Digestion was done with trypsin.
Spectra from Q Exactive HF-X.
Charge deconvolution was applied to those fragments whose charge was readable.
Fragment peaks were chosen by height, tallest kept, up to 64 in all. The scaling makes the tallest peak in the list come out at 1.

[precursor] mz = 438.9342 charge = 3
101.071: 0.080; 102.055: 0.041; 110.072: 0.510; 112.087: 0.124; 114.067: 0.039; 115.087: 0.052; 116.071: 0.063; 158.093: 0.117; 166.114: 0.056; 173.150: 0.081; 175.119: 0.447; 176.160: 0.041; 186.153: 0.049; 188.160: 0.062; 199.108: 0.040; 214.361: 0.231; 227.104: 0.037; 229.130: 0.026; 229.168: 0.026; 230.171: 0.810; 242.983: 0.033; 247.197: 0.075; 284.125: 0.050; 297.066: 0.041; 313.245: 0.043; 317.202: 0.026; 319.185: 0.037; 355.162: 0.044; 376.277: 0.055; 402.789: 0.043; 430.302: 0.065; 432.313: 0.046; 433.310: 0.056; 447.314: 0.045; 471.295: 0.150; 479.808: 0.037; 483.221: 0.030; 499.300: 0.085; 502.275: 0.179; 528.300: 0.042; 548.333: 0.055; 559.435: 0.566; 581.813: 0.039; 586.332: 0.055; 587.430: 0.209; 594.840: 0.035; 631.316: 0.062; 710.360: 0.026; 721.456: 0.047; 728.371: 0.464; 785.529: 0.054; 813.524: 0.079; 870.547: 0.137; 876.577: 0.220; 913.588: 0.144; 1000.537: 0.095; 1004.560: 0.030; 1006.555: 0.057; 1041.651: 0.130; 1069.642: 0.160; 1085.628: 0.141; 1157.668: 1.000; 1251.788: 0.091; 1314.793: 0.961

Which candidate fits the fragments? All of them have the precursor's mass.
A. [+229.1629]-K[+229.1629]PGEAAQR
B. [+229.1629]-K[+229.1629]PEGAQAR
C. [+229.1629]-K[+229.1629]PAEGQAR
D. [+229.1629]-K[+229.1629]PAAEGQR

Candidate B. b and y ions with a match: 6 for A, 9 for B, 6 for C and 4 for D.

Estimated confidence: 0.99
Assignments: {"imm Q": 101.071, "imm E": 102.055, "imm R-NH3": 112.087, "y(1)-NH3": 158.093, "y(1)": 175.119, "y(2)-NH3": 229.130, "intact tag": 230.171, "int. PEG": 284.125, "int. PEGA": 355.162, "b(5)++": 471.295, "int. PEGAQ": 483.221, "y(5)": 502.275, "a(1)": 559.435, "b(1)": 587.430, "y(6)": 631.316, "y(7)-H2O": 710.360, "y(7)": 728.371, "a(3)": 785.529, "b(3)": 813.524, "b(4)": 870.547, "a(6)": 1041.651, "b(6)": 1069.642, "precursor": 1314.793}